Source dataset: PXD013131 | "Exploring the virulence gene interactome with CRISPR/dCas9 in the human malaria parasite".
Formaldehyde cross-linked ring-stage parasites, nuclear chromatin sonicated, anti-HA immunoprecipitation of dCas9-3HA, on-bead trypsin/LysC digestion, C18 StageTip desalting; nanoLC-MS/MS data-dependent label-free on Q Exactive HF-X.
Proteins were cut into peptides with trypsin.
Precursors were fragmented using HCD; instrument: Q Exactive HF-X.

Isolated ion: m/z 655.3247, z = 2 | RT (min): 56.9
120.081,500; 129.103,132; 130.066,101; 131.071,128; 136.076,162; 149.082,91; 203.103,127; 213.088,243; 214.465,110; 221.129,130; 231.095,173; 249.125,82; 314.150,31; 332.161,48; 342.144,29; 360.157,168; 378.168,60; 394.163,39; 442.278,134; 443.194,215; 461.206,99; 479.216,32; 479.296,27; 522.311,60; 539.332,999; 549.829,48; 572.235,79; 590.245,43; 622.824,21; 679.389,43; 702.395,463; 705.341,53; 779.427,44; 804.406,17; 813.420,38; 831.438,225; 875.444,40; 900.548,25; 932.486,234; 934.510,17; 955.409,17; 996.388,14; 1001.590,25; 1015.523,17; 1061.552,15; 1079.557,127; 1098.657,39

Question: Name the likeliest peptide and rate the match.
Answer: {"ETFTEYPPLGR": 0.99}

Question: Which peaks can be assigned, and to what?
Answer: immonium F (120.081), immonium Y (136.076), a2 (203.103), b2-H2O (213.088), internal-TF-CO (221.129), internal-TF (249.125), b3-H2O (360.157), b3 (378.168), internal-TEY (394.163), y4 (442.278), b4-H2O (461.206), b4 (479.216), y5 (539.332), b5-H2O (590.245), y6 (702.395), y7-H2O (813.420), y7 (831.438), y8 (932.486), y9-H2O (1061.552), y9 (1079.557)